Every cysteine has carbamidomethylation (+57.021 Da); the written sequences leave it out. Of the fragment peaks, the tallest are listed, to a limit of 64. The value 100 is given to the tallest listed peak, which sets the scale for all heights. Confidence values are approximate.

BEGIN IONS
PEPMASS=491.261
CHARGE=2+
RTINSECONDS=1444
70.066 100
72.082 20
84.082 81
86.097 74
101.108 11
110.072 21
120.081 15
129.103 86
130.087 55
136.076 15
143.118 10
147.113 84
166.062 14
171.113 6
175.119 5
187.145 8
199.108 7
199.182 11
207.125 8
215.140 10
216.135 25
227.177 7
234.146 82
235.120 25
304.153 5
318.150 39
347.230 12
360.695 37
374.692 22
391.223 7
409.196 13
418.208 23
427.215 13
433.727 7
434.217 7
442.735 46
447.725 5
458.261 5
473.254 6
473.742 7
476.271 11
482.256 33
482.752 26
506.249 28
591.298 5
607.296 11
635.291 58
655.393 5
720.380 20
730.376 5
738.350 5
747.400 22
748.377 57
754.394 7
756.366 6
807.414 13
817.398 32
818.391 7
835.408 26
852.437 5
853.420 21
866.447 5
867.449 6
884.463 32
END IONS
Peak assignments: 70.066 is immonium P, 84.082 is immonium K-NH3, 86.097 is immonium L/I, 101.108 is immonium K, 110.072 is immonium H, 129.103 is y1-H2O, 130.087 is y1-NH3, 147.113 is y1, 207.125 is a2, 216.135 is y2-H2O, 234.146 is y2, 235.120 is b2, 318.150 is b5^2, 347.230 is y3, 374.692 is b6^2, 391.223 is b3, 409.196 is internal HRD, 418.208 is b7^2, 433.727 is y7-H2O^2, 434.217 is y7-NH3^2, 442.735 is y7^2, 458.261 is y4-H2O, 476.271 is y4, 482.256 is precursor-H2O^2, 482.752 is precursor-NH3^2, 506.249 is b4, 591.298 is y5, 607.296 is a5, 635.291 is b5, 720.380 is a6, 747.400 is y6, 748.377 is b6, 807.414 is a7, 817.398 is b7-H2O, 835.408 is b7, 866.447 is y7-H2O, 884.463 is y7
Suggested sequence: PHRDELSK (99%)
Modifications: none
Formula: C41H68N14O14
Bonds covered: 7 of 7
Peptide ends: one end was not made by the enzyme

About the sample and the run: Sample origin: Equus caballus. Sample conditions: material: airway mucus from bronchoalveolar lavage fluid; extract: Alcian Blue precipitated mucus pellet, FASP tryptic digest. Proteins were cut into peptides with trypsin. Fragmentation was carried out by HCD, with Q Exactive HF as the instrument.